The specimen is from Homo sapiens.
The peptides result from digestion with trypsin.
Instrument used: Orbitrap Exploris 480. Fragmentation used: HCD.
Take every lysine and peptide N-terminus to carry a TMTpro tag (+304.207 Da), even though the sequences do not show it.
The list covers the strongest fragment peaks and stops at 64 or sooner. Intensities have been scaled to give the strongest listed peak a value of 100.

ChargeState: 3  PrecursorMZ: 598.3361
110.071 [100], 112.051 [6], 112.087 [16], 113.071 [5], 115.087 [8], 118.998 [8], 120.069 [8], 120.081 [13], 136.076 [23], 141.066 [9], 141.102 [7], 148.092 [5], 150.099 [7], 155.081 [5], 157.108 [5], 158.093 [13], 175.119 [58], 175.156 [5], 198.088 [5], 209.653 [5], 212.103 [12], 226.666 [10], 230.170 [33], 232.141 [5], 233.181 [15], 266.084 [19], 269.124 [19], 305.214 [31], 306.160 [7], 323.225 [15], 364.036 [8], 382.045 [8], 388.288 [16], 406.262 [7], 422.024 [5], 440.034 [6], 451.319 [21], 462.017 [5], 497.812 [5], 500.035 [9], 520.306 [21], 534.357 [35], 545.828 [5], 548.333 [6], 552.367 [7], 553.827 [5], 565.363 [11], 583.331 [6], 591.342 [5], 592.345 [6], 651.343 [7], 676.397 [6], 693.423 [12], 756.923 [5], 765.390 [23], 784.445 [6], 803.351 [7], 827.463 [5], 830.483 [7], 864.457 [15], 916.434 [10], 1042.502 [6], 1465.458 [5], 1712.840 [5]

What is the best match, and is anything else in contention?
1. TNMNVVHQNK [secure]

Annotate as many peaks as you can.
110.071 (immonium H) | 305.214 (intact tag) | 406.262 (b1) | 451.319 (y1) | 520.306 (b2) | 548.333 (y2-NH3) | 565.363 (y2) | 651.343 (b3) | 676.397 (y3-NH3) | 693.423 (y3) | 765.390 (b4) | 830.483 (y4) | 864.457 (b5)

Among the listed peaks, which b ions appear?
b1, b2, b3, b4 and b5.